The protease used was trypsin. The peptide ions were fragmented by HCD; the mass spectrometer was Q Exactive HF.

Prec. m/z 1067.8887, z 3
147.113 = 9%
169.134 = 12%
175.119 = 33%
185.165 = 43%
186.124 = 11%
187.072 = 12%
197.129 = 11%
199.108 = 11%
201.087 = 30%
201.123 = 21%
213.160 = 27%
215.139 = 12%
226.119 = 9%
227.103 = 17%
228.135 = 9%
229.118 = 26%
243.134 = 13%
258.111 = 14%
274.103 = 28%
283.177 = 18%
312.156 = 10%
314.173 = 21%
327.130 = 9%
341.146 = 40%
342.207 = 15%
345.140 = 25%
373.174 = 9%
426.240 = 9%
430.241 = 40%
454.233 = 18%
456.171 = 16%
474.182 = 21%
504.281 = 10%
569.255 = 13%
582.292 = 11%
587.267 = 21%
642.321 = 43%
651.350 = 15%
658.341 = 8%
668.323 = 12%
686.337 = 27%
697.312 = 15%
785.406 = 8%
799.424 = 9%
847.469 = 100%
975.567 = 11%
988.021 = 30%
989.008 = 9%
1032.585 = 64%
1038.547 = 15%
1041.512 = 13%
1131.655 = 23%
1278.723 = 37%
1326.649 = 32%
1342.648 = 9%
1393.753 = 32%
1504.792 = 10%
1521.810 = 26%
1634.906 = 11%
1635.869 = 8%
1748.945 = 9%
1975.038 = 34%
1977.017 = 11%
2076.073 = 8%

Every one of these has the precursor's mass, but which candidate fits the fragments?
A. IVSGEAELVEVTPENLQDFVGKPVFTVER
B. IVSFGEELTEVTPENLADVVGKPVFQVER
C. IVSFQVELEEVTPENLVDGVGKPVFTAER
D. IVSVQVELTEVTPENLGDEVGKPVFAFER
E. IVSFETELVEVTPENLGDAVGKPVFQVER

Option A, IVSGEAELVEVTPENLQDFVGKPVFTVER.

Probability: 0.99
Identified fragments:
- y(7), 847.47
- y(9), 1032.59
- a(2), 185.17
- internal PEN, 341.15
- y(11), 1278.72
- y(17), 1975.04
- y(1), 175.12
- y(12), 1393.75
- internal EA, 201.09
- y(17)++, 988.02
- internal SGE, 274.10
- b(7), 686.34
- b(2), 213.16
- y(13), 1521.81
- internal VE, 229.12
- internal SGEA, 345.14
- y(10), 1131.66
- internal AEL, 314.17
- internal VT, 201.12
- internal GKP, 283.18
- internal PENL, 454.23
- internal PE, 227.10
- y(5), 651.35
- y(18)++, 1038.55
- internal GEA, 258.11
- internal EL, 243.13
- internal GE, 187.07
- internal PV-CO, 169.13
- b(7)-H2O, 668.32
- internal EL-CO, 215.14
- internal GK, 186.12
- internal PENLQ, 582.29
- y(8), 975.57
- internal TP, 199.11
- y(14), 1634.91
- internal PV, 197.13
- y(13)-NH3, 1504.79
- y(4), 504.28
- b(8), 799.42
- internal VSGE, 373.17
- internal NL, 228.14
- y(15), 1748.95
- a(7), 658.34
- y(18), 2076.07